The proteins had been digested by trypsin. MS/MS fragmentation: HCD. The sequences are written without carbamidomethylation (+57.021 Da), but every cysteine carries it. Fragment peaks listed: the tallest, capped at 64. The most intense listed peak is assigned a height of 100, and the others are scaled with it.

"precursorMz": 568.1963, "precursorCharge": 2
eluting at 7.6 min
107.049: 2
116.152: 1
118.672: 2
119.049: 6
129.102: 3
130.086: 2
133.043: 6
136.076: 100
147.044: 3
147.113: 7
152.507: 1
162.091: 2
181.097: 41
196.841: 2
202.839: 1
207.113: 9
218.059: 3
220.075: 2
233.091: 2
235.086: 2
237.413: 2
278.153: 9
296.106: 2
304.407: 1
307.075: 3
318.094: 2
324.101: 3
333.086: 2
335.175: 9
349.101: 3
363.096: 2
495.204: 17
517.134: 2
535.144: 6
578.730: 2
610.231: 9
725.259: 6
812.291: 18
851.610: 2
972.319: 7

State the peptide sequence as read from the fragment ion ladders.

Precursor neutral mass is 1134.378 Da (m/z 568.1963, charge state 2+).

y ladder, read from the C-terminal end, beginning with water plus a proton (19.018):
y1 147.113: +128.095 = K
y2 278.153: +131.040 = M
y3 335.175: +57.022 = G
y4 495.204: +160.029 = C(+57.02)
y5 610.231: +115.027 = D
y6 725.259: +115.028 = D
y7 812.291: +87.032 = S
y8 972.319: +160.028 = C(+57.02)
Step from the final y ion to the whole peptide (MH+): 163.07 = Y

Match: YCSDDCGMK, calculated mass 1134.378 Da.

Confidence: 99%
Peak identities: [(129.102, "y1-H2O"), (130.086, "y1-NH3"), (133.043, "C(cam) immonium"), (136.076, "Y immonium"), (147.113, "y1"), (218.059, "int(CG)"), (278.153, "y2"), (296.106, "a2"), (318.094, "int(SDD)"), (324.101, "b2"), (333.086, "int(DCG)"), (335.175, "y3"), (349.101, "int(CGM)"), (363.096, "int(CSD)"), (495.204, "y4"), (610.231, "y5"), (725.259, "y6"), (812.291, "y7"), (972.319, "y8")]